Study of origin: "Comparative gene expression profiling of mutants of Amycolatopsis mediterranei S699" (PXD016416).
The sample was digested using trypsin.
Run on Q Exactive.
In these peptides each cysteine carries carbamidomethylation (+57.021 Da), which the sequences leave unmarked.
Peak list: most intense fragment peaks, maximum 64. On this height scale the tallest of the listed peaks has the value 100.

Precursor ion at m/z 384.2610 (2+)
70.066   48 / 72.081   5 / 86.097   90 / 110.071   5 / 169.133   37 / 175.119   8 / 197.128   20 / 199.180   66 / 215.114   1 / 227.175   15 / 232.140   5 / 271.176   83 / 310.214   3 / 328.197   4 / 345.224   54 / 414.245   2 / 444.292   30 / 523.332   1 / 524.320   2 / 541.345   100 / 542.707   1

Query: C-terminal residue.
Arginine [R].

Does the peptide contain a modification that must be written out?
No.

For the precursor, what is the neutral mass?
766.507 Da, where the mass equals 2 times (m/z − 1.00728).

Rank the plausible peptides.
LLPVLGR
Conf.: very likely
Other candidates: -

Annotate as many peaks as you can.
70.066,immonium P
72.081,immonium V
86.097,immonium L/I
169.133,PV-28 internal
175.119,y1
197.128,PV internal
199.180,a2
215.114,y2-17
227.175,b2
232.140,y2
271.176,y5^2+
310.214,LPV internal
328.197,y3-17
345.224,y3
444.292,y4
524.320,y5-17
541.345,y5

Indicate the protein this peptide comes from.
Cytochrome d ubiquinol oxidase, subunit II (RAM_00830, A0A9R0NQC9), residues 31 to 37 (shared; other genes: 3).